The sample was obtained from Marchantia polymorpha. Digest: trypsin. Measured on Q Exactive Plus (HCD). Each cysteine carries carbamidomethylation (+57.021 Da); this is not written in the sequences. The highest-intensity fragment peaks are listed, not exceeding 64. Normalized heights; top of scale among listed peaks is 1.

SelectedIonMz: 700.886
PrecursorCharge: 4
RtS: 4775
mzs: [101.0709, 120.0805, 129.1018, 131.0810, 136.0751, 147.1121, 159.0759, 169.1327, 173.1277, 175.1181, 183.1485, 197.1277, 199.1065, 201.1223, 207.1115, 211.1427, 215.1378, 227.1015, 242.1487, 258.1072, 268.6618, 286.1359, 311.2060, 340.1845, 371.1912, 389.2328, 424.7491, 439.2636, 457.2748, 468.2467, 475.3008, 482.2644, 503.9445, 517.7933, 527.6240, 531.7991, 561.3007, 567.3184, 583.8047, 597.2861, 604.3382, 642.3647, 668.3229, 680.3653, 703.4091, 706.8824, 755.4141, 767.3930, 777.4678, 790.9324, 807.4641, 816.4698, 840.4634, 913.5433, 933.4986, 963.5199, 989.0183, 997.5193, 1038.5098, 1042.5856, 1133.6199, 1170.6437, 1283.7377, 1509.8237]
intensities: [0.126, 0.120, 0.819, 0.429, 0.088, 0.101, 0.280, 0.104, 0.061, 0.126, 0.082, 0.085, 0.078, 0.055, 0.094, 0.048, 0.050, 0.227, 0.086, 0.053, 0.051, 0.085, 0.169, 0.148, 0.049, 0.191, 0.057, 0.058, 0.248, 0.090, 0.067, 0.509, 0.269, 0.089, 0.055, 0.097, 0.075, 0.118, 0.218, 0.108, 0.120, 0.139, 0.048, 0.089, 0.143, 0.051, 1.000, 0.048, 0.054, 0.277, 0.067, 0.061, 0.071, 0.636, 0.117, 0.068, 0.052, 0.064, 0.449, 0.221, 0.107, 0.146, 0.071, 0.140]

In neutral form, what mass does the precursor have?
Taking the proton mass 1.00728 off the m/z and then multiplying by 4 gives 2799.515 Da.

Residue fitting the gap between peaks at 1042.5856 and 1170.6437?
The peaks are 128.0581 apart, matching glutamine (Q) with residue mass 128.0586.

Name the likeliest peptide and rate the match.
SAPVKNPLQADVAPELQEPIVEATKR - 0.99

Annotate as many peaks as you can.
175.1181 y1; 475.3008 y4; 604.3382 y5; 703.4091 y6; 913.5433 y8; 457.2748 y8(2+); 1042.5856 y9; 1170.6437 y10; 1283.7377 y11; 642.3647 y11(2+); 706.8824 y12(2+); 1509.8237 y13; 755.4141 y13(2+); 503.9445 y13(3+); 790.9324 y14(2+); 527.6240 y14(3+); 840.4634 y15(2+); 933.4986 y17(2+); 997.5193 y18(2+); 159.0759 b2; 242.1487 b5(2+); 807.4641 b8; 561.3007 b11(2+); 989.0183 y18-17(2+); 131.0810 a2; 169.1327 int PV-28; 183.1485 int PL-28; 197.1277 int PV; 199.1065 int PE-28; 211.1427 int PL; 227.1015 int PE; 258.1072 int QE; 286.1359 int ADV; 340.1845 int PEL; 371.1912 int ELQ; 439.2636 int PVKN; 468.2467 int PELQ; 597.2861 int PELQE; 101.0709 immonium Q

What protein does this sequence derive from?
SUI1 domain-containing protein (MARPO_0055s0060, A0A2R6WVD0), residues 84 to 109.